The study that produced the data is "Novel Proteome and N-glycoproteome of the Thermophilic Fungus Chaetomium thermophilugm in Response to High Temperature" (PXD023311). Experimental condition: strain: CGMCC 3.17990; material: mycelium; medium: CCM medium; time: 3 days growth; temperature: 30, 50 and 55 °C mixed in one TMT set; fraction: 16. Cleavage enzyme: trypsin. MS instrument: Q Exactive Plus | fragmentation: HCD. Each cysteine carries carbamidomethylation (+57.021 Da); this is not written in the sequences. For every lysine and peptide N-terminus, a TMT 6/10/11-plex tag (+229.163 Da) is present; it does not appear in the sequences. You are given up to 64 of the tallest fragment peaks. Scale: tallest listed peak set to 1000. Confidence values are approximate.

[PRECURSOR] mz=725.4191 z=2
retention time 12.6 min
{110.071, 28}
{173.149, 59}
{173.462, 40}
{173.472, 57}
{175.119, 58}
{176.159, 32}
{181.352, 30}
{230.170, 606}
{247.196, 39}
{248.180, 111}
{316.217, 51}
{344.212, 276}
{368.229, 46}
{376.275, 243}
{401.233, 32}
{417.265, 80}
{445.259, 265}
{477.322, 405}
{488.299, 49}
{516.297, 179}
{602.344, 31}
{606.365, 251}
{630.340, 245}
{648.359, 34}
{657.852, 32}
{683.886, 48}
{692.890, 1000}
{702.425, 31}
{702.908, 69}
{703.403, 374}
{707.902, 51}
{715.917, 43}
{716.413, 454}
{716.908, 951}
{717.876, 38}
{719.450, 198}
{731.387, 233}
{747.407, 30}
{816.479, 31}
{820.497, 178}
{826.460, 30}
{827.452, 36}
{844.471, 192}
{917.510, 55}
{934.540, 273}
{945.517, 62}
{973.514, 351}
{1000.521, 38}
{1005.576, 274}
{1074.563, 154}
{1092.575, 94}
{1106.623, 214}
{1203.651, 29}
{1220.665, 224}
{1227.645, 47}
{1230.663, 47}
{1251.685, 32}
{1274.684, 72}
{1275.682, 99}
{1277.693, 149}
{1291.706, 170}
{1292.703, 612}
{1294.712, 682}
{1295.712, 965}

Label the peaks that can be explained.
tag ion (230.170), a1 (316.217), b1 (344.212), y1 (376.275), a2 (417.265), b2 (445.259), y2 (477.322), a3 (488.299), b3 (516.297), a4 (602.344), y3 (606.365), b4 (630.340), y4-NH3 (702.425), precursor-H2O 2+ (716.413), precursor-NH3 2+ (716.908), y4 (719.450), b5 (731.387), a6 (816.479), y5 (820.497), b6-H2O (826.460), b6-NH3 (827.452), b6 (844.471), y6-NH3 (917.510), y6 (934.540), a7 (945.517), b7 (973.514), y7 (1005.576), b8 (1074.563), y8 (1106.623)

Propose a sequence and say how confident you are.
NTANTLETK
Est. probability: 99%

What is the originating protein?
Mitochondrial outer membrane protein porin (CTHT_0063120, G0SEB1, Chaetomium thermophilum), residues 75 to 83.